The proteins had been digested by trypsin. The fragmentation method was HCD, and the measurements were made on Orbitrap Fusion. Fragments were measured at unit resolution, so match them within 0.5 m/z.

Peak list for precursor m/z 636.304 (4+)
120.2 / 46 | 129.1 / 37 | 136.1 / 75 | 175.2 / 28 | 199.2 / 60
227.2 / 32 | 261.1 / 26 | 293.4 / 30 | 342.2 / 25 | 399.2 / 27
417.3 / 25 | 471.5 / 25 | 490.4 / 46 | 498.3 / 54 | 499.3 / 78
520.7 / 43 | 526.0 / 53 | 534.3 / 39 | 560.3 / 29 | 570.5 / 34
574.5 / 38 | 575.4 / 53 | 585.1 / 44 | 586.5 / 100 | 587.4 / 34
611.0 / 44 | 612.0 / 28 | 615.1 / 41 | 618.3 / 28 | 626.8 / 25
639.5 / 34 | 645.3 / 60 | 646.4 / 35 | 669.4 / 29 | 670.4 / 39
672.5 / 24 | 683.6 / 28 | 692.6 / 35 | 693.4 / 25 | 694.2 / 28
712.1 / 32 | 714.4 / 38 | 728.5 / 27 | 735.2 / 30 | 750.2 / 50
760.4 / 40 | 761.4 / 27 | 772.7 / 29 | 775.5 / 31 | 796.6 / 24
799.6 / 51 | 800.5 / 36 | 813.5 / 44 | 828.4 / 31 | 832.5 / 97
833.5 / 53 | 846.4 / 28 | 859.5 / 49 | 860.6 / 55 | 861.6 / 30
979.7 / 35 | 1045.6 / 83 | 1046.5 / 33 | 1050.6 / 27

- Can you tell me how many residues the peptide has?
  Residue count: 23.

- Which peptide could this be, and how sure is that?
  TDEATEQAVVDYAVAFPTHGQHR
Est. probability: 99%
Also possible: none in contention

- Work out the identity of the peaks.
  * 120.2 = Imm-F
* 136.1 = Imm-Y
* 175.2 = y1
* 399.2 = b4-H2O
* 611.0 = y11 2+
* 683.6 = y12-H2O 2+
* 692.6 = y12 2+
* 735.2 = y6
* 750.2 = y13 2+
* 799.6 = y14 2+
* 832.5 = y7
* 833.5 = y7 M+1
* 846.4 = b8
* 979.7 = y8
* 1050.6 = y9